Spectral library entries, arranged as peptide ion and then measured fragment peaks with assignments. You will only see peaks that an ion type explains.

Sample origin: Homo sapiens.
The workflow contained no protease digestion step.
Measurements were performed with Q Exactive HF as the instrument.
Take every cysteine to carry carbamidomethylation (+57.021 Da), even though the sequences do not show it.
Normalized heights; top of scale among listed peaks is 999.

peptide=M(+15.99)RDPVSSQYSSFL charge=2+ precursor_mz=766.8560
120.08	822	immonium F
136.08	786	immonium Y
207.11	240	internal SF-CO
216.10	66	internal SQ
235.11	242	internal SF
279.17	424	y2
419.17	79	b3
466.19	65	internal SSQY
584.26	63	b10++
615.29	585	b5
702.32	239	b6
789.36	99	b7
853.41	131	b8-CH4SO
899.40	214	b8-H2O
917.42	999	b8
1052.48	234	a9
1080.48	786	b9
1149.50	123	b10-H2O
1167.51	220	b10
1190.54	152	b11-CH4SO
1236.53	399	b11-H2O
1254.54	340	b11
Reliability: near certain

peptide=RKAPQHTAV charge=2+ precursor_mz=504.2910
70.07	69	immonium P
84.08	68	immonium K-NH3
110.07	127	immonium H
427.23	82	y4
581.35	138	b5
718.41	517	b6
791.46	201	a7
801.45	370	b7-H2O
819.46	502	b7
872.48	447	b8-H2O
890.50	620	b8
1007.58	999	p
Reliability: near certain

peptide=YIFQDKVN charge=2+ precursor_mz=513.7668
72.08	49	immonium V
86.10	325	immonium L/I
87.06	25	immonium N
120.08	205	immonium F
133.06	82	y1
136.08	635	immonium Y
244.13	105	internal DK
249.16	999	a2
276.13	99	internal FQ
277.16	183	b2
343.20	32	y3-NH3
360.22	57	y3
375.69	35	y6++
391.16	104	internal FQD
471.26	37	internal QDKV
475.25	202	y4
519.26	124	internal FQDK
585.30	40	y5-H2O
586.28	49	y5-NH3
603.31	75	y5
733.35	97	y6-NH3
750.38	395	y6
Reliability: near certain